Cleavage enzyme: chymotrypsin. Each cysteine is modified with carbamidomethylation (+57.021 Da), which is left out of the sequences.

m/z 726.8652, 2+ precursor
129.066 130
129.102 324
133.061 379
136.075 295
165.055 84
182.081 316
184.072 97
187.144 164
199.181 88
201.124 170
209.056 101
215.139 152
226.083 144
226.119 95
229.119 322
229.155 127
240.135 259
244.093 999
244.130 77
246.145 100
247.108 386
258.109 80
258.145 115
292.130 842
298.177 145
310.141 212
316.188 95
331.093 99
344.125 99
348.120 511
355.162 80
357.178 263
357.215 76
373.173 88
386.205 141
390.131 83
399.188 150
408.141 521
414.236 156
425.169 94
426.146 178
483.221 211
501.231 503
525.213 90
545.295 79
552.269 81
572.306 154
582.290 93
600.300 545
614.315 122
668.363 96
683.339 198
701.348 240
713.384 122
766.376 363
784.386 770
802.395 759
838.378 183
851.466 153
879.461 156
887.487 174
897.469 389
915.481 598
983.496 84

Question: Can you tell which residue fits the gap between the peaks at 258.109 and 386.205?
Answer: The two peaks differ by 128.096; this matches lysine (K), residue mass 128.095.

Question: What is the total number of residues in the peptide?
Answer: It contains 13 residues.

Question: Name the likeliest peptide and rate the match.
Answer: GAEKDVTTIIDQY
Certainty: very high, 99%
Also possible: -

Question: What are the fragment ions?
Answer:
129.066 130 b2
129.102 324 none
133.061 379 none
136.075 295 immonium Y
165.055 84 none
182.081 316 y1
184.072 97 none
187.144 164 int TI-CO
199.181 88 none
201.124 170 int VT
209.056 101 none
215.139 152 int TI
226.083 144 none
226.119 95 none
229.119 322 int ID
229.155 127 none
240.135 259 int EK-H2O
244.093 999 int DQ
244.130 77 int KD
246.145 100 none
247.108 386 none
258.109 80 b3
258.145 115 int EK
292.130 842 y2-H2O
298.177 145 int TTI-H2O
310.141 212 y2
316.188 95 int TTI
331.093 99 none
344.125 99 none
348.120 511 none
355.162 80 int EKD-H2O
357.178 263 int IDQ
357.215 76 none
373.173 88 int EKD
386.205 141 b4
390.131 83 none
399.188 150 none
408.141 521 y3-NH3
414.236 156 none
425.169 94 y3
426.146 178 none
483.221 211 b5-H2O
501.231 503 b5
525.213 90 none
545.295 79 none
552.269 81 none
572.306 154 a6
582.290 93 b6-H2O
600.300 545 b6
614.315 122 none
668.363 96 none
683.339 198 b7-H2O
701.348 240 b7
713.384 122 none
766.376 363 none
784.386 770 b8-H2O
802.395 759 b8
838.378 183 none
851.466 153 none
879.461 156 none
887.487 174 a9
897.469 389 b9-H2O
915.481 598 b9
983.496 84 none